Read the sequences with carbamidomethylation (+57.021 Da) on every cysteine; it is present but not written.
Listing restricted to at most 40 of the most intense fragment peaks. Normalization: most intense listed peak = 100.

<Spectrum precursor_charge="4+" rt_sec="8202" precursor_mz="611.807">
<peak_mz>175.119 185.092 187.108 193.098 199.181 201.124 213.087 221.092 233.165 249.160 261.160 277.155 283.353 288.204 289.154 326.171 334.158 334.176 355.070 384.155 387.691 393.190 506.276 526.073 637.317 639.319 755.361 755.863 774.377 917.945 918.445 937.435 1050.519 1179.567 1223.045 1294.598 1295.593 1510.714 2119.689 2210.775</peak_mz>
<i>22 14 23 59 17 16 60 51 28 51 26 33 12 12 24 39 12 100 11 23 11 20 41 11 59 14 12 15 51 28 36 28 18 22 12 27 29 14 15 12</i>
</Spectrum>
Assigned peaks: 334.18 -> GYI internal | 213.09 -> PD internal | 193.10 -> a2 | 637.32 -> y5 | 774.38 -> y6 | 221.09 -> b2 | 249.16 -> YI-CO internal | 506.28 -> y4 | 326.17 -> LPD internal | 918.45 -> y15 2+ iso1 | 277.16 -> YI internal | 1295.59 -> y10 iso1 | 937.44 -> y7 | 917.95 -> y15 2+ | 1294.60 -> y10 | 384.16 -> b3 | 1179.57 -> y9 | 175.12 -> y1 | 393.19 -> y3 | 1050.52 -> y8 | 201.12 -> IS internal | 755.86 -> y12 2+ iso1 | 185.09 -> PD-CO internal | 755.36 -> y12 2+ | 387.69 -> y6 2+
Assignment: YGYILPDISKDELYHMLSMR
Probability correct: 0.99
PTMs: none
Formula: C111H170N26O32S2
Bond coverage: 13 of 19
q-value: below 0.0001
From protein: Large ribosomal subunit protein uL15m (mrpl15, A0A8C4I1L0)
Measured neutral mass: 2443.199 Da
Order taken from the database: Y1-G2, P6-I8, S9-K10, S18-M19

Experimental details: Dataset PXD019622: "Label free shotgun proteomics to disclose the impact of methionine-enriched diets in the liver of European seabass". organism=Dicentrarchus labrax. The sample: material: liver; time: 85 days of feeding. Enzyme: trypsin. Acquisition instrument: Q Exactive.